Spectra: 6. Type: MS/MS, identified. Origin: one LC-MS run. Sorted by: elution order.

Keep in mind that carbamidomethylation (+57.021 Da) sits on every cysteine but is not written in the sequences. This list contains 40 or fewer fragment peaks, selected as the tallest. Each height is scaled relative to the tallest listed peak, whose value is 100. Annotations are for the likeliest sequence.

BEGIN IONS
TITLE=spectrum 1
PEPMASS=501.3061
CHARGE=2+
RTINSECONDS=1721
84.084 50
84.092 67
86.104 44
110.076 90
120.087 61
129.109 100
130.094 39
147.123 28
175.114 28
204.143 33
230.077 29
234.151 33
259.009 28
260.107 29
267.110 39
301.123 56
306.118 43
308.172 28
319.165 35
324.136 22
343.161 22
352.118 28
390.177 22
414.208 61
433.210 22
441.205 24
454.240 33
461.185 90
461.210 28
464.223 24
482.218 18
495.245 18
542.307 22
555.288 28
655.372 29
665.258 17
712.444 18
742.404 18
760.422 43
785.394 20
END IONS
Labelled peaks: 234.151 (y2), 454.240 (b4-NH3), 542.307 (b5), 655.372 (b6), 742.404 (y7-H2O), 760.422 (y7)
Hits:
* KLNDALISK (prob. 90%)
Precursor error: +5.9 ppm
Observed mass: 1000.598 Da

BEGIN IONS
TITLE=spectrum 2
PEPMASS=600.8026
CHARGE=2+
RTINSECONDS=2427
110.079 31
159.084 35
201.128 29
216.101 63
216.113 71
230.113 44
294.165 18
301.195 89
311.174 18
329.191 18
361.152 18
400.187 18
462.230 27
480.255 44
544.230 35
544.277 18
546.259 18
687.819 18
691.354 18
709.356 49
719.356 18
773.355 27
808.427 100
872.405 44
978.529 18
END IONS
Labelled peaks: 159.084 (b2), 216.101 (b3), 301.195 (a4), 311.174 (b4-H2O), 329.191 (b4), 480.255 (y4-CH4SO), 544.230 (y4), 709.356 (y6-CH4SO), 773.355 (y6), 808.427 (y7-CH4SO), 872.405 (y7), 978.529 (y9-CH4SO)
Hits:
* TGGIVTQYSM(+15.99)K (prob. 90%)
Precursor error: +4.2 ppm
Observed mass: 1199.591 Da

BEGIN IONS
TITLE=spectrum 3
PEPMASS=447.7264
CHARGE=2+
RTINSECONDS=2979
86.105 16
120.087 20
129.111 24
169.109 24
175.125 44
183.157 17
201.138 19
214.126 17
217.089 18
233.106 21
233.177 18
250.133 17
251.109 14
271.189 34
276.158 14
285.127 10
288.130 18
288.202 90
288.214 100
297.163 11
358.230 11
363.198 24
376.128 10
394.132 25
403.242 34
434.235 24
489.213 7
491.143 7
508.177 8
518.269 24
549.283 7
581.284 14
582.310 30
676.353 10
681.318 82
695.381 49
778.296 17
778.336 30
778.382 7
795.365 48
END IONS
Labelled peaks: 175.125 (y1), 214.126 (b2), 271.189 (y2-NH3), 288.202 (y2), 394.132 (internal-YDD), 403.242 (y3), 508.177 (internal-NYDD), 518.269 (y4), 681.318 (y5), 778.336 (y6-NH3), 795.365 (y6)
Hits:
* VNYDDLR (prob. 99%)
Precursor error: +15.6 ppm
Observed mass: 893.438 Da

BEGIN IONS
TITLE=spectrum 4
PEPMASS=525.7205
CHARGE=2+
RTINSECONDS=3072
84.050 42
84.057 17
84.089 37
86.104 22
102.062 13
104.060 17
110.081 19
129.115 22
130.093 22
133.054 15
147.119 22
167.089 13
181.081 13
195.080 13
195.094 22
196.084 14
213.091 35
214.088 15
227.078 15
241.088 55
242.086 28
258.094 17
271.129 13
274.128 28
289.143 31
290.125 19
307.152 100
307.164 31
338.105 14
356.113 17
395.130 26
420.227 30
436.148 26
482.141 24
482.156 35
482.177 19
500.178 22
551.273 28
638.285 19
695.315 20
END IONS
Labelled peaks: 130.093 (y1-NH3), 147.119 (y1), 213.091 (a2), 241.088 (b2), 274.128 (internal-LC), 290.125 (y2-NH3), 307.152 (y2), 338.105 (b3-H2O), 356.113 (b3), 395.130 (b4-H2O), 420.227 (y3), 482.156 (b5-H2O), 500.178 (b5), 551.273 (y4), 638.285 (y5), 695.315 (y6)
Hits:
* (-17.03)-QEDGSMLCK (prob. 99%)
Precursor error: +10.1 ppm
Observed mass: 1049.426 Da

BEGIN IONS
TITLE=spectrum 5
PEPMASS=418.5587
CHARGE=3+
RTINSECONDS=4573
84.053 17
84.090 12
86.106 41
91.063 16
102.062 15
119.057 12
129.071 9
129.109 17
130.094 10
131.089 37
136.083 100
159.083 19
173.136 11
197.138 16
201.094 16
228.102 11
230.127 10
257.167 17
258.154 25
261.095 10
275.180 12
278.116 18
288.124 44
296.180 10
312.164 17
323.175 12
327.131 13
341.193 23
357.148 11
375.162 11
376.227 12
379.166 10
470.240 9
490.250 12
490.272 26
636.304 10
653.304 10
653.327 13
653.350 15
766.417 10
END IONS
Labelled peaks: 131.089 (a2), 159.083 (b2), 257.167 (y2-H2O), 258.154 (y2-NH3), 275.180 (y2), 288.124 (b3), 376.227 (y3), 379.166 (internal-YNT), 470.240 (b5-H2O), 490.272 (y4), 636.304 (y5-NH3), 653.327 (y5), 766.417 (y6)
Hits:
* SAEISLYNTQK (prob. 99%)
Precursor error: +19.4 ppm
Observed mass: 1252.654 Da

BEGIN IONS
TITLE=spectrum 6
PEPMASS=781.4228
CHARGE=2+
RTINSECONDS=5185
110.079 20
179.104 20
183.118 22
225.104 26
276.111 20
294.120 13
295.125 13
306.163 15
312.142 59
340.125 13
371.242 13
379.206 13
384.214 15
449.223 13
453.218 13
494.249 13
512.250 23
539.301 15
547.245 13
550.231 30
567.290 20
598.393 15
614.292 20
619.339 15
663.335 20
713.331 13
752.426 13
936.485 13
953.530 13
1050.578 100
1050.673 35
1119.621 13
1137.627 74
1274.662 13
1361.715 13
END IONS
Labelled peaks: 183.118 (b2-H2O), 371.242 (y3), 494.249 (b5-H2O), 512.250 (b5), 567.290 (internal-PNLQN), 936.485 (y8-NH3), 953.530 (y8), 1050.578 (y9), 1119.621 (y10-H2O), 1137.627 (y10), 1274.662 (y11), 1361.715 (y12)
Hits:
* LSSHSPNLQNIPVR (prob. 90%)
Precursor error: -4.0 ppm
Observed mass: 1560.831 Da

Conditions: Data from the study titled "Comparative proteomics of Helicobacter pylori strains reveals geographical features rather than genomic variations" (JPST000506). Conditions of this sample: organism: Helicobacter pylori. The peptides result from digestion with trypsin.